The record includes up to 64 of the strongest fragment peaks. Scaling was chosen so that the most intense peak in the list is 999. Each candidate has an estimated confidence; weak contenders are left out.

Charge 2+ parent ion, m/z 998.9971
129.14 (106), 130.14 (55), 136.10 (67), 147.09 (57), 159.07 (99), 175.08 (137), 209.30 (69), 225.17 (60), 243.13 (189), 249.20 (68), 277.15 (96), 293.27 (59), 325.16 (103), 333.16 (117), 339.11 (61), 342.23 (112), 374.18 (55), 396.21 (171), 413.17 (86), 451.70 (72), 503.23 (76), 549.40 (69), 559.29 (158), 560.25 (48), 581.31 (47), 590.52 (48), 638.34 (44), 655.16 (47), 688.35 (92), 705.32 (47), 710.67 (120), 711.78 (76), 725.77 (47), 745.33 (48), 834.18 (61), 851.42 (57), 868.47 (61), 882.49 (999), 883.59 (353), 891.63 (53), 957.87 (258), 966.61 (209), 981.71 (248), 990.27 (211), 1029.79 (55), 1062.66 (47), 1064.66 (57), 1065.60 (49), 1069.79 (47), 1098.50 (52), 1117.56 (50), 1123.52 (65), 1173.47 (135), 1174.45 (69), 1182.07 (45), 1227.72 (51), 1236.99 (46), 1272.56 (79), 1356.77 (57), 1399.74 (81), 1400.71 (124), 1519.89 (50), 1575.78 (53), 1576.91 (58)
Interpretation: QLNQIQVHTTEDWAWK
Estimated probability: 0.99
Modified residues: none | Mass error: -0.3 ppm | Intensity explained: 22% | Bonds covered: 9 of 15 | Protein: Cytoplasmic dynein 2 heavy chain 1 (DYNC2H1, Q8NCM8) | Residues: 1612-1627 | Taxon: Homo sapiens | Measured neutral mass: 1995.980 Da
Ions assigned:
* 129.14 = y1-18
* 147.09 = y1
* 159.07 = W immonium
* 225.17 = b2-17
* 333.16 = y2
* 339.11 = b3-17
* 590.52 = y4
* 688.35 = y5-17
* 705.32 = y5
* 834.18 = y6
* 990.27 = precursor-18^2+
* 1062.66 = b9
* 1173.47 = y9
* 1174.45 = y9 13C
* 1272.56 = y10
* 1400.71 = y11
* 1575.78 = b13-18

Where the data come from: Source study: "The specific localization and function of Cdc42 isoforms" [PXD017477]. Sample from Homo sapiens. GFP-Trap pull-down from transfected HEK cell lysates, on-bead trypsin/LysC digestion, C18 StageTip desalting; nanoLC C18 50 cm, 100 min gradient, Orbitrap Fusion with HCD and ion-trap MS/MS; Sequest HT/Proteome Discoverer search results (.msf). Recorded for this sample: strain: HEK; material: cell lysate; extract: GFP-Trap immunoprecipitation, on-bead trypsin/LysC digest; time: 2 days after transfection. Protein digestion was performed with trypsin. MS/MS on Orbitrap Fusion, fragmentation by HCD. Fragment masses are of low resolution, good to about 0.5 m/z.